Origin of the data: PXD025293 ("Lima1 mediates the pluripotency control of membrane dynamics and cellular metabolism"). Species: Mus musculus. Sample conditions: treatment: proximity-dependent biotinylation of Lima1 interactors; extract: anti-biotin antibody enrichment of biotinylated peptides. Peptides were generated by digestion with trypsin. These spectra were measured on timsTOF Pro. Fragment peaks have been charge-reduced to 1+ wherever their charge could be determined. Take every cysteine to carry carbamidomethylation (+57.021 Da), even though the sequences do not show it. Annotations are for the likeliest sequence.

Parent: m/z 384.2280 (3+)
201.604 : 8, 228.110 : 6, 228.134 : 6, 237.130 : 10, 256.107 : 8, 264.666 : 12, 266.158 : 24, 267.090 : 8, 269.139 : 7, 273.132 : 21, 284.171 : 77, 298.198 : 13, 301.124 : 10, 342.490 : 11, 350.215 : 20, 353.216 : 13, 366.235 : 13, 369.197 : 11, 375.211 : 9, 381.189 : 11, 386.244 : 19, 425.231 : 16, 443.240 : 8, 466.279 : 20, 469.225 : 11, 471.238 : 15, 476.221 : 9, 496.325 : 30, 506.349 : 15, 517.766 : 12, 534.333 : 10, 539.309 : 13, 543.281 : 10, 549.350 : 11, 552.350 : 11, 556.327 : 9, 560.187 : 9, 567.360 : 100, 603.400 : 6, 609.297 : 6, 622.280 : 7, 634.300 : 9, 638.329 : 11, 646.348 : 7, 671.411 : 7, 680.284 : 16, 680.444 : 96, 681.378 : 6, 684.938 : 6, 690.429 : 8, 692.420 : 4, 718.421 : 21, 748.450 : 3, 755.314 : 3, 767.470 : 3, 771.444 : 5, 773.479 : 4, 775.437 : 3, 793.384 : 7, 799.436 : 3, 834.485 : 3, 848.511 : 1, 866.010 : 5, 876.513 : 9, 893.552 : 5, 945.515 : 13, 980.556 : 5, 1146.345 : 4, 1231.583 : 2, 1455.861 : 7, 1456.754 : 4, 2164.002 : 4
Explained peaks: y2 (284.171), y4 (496.325), y5 (567.360), y6 (680.444), y8 (980.556), b4 (471.238), y2-H2O (266.158), b6-NH3 (638.329), a4 (443.240), int(LVH) (350.215)
Call: GLNWLALVHK, probability 99%
Modified residues: none
Chemical formula: C55H87N15O12
Calculated mass: 1149.6659 Da
Organism: Mus musculus
Measured neutral mass: 1149.662 Da
Order not fixed by the main ion series: G1-L2, N3-W4, L7-V8, H9-K10